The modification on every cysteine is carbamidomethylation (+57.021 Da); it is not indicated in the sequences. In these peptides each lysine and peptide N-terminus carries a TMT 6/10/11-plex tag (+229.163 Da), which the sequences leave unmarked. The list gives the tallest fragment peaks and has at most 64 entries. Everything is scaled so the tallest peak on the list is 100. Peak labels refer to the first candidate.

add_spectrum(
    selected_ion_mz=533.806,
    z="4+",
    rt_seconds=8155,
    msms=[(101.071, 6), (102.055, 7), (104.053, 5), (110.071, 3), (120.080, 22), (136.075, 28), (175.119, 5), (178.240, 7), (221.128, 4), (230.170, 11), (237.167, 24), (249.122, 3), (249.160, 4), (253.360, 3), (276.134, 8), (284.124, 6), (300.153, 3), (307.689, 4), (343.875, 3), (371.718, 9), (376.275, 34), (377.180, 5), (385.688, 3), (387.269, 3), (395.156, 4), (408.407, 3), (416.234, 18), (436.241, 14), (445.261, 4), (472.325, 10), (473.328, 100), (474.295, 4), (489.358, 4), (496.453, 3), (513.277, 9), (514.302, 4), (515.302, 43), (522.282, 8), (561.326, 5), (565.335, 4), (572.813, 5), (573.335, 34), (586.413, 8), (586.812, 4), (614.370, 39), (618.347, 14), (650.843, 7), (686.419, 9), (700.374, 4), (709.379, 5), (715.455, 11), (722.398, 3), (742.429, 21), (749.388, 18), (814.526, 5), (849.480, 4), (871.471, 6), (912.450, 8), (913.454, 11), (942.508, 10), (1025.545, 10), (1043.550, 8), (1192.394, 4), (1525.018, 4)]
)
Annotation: 101.071 [Q immonium], 102.055 [E immonium], 120.080 [F immonium], 221.128 [internal TF-28], 230.170 [intact tag], 237.167 [y2^2+], 249.122 [internal TF], 276.134 [internal FQ], 376.275 [y1], 377.180 [internal TFQ], 416.234 [b2], 473.328 [y2], 515.302 [b3], 586.413 [y3], 614.370 [b4], 715.455 [y4], 742.429 [b5], 814.526 [y5], 871.471 [b6], 942.508 [b7], 1025.545 [b8-18], 1043.550 [b8]
Putative peptide: ADVVQEATFQVELPK
Confidence: near certain
Molecular formula: C91[13C]8H160N20[15N]2O29; Theoretical neutral mass: 2131.1931 Da; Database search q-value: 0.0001; Protein: Inter-alpha-trypsin inhibitor heavy chain 4 (ITIH4, A0ABI7XZM6); Protein positions: 116-130; Organism: Felis catus; Measured neutral mass: 2131.195 Da; Order not shown by the fragments: A1-D2, F9-Q10

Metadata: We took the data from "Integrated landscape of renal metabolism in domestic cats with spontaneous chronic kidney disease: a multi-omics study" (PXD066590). Organism: Felis catus. Recorded for this sample: material: kidney medulla. The proteins underwent trypsin digestion. Instrument: Orbitrap Fusion Lumos.